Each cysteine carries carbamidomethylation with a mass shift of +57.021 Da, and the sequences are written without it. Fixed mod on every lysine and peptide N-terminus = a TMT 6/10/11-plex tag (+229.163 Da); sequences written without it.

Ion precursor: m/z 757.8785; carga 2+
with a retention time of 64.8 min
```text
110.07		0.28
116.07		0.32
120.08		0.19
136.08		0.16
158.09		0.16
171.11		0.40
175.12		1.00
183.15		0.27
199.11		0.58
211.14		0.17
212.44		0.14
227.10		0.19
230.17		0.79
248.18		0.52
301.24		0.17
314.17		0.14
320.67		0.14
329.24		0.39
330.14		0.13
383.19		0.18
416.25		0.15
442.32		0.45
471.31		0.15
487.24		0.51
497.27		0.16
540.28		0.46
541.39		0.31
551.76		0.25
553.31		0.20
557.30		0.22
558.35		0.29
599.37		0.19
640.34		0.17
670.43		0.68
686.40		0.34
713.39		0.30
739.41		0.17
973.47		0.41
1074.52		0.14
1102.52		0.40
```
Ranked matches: {"WHSFADEVPTP": "very high"}
Modified residues: only the fixed ones
Formula: C68[13C]4H100N15[15N]O20
Calculated mass: 1513.7404 Da
Mass error: +1.3 ppm
Backbone bonds with an ion: 7 of 10
Precursor neutral mass: 1513.742 Da
Order taken from the database: F4-D6, P9-T10
Peaks accounted for:
110.07	imm H
116.07	y1
120.08	imm F
199.11	y2-H2O
230.17	tag ion
314.17	y3
416.25	b1
487.24	b6++
551.76	b7++
553.31	b2
640.34	b3
973.47	b6
1074.52	a7
1102.52	b7

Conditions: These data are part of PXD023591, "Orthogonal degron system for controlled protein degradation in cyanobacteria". Species: Synechococcus elongatus PCC 7942 = FACHB-805. The peptides come from proteins digested with trypsin.